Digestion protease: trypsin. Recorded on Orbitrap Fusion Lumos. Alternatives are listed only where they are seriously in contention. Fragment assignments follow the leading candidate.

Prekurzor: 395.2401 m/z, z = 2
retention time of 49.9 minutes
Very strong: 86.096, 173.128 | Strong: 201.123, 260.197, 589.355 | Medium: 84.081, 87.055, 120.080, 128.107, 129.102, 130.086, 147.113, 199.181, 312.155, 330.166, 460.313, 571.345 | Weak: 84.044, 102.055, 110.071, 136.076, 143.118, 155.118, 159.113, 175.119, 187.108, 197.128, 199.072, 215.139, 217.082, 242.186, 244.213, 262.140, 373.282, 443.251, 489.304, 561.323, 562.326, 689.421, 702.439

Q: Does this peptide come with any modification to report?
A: No reportable modification.

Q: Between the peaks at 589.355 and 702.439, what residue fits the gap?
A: They sit 113.084 apart, and that matches leucine or isoleucine (L/I) (residue mass 113.084).

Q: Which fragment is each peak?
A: y1 at 147.11, y2 at 260.20, y3 at 373.28, y4 at 460.31, y5 at 589.36, y6 at 702.44, b2 at 201.12, b3 at 330.17, y1-H2O at 129.10, y1-NH3 at 130.09, y2-H2O at 242.19, y5-H2O at 571.35, b3-H2O at 312.16, a2 at 173.13, internal-ES-H2O at 199.07, internal-ES at 217.08, internal-IESI at 443.25, imm(E-H2O) at 84.04, imm(K-NH3) at 84.08, imm(L/I) at 86.10, imm(E) at 102.06

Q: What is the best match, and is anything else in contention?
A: SIESIIK
Match confidence: 0.98

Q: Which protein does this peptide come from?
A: Uncharacterized protein (EHI_095200, C4M4T2), residues 309 to 315; the same sequence is also encoded elsewhere (other genes: 1).